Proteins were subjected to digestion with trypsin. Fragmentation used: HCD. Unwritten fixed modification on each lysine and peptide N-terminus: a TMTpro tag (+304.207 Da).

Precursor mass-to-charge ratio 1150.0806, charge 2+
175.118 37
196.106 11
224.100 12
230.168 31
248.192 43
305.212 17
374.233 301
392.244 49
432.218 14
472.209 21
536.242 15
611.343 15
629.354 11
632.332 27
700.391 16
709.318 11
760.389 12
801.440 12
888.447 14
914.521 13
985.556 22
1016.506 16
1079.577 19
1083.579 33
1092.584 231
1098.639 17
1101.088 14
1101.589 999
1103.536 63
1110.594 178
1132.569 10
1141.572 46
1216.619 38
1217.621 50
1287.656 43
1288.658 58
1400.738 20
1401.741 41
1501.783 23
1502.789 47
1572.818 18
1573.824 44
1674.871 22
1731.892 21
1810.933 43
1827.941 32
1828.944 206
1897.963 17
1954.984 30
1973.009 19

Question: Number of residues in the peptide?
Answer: Number of residues: 18.

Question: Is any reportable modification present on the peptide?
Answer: Yes. What should be reported: phosphorylation on S1.

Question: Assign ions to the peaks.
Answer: 175.118 y1, 305.212 tag ion, 432.218 y3, 472.209 b1, 629.354 b4-H3PO4, 632.332 y5, 700.391 b5-H3PO4, 709.318 b4-H2O, 760.389 y6, 801.440 b6-H3PO4, 888.447 y7, 914.521 b7-H3PO4, 985.556 b8-H3PO4, 1016.506 y8, 1098.639 b9-H3PO4, 1101.088 parent-H3PO4++, 1103.536 y9, 1141.572 parent-NH3++, 1216.619 y10, 1217.621 y10 13C, 1287.656 y11, 1288.658 y11 13C, 1400.738 y12, 1501.783 y13, 1572.818 y14, 1827.941 y17

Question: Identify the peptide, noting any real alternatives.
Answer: S(ph)PGTATLALSQQQSLQER
P(correct): 99%

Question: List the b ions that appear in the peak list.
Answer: b1.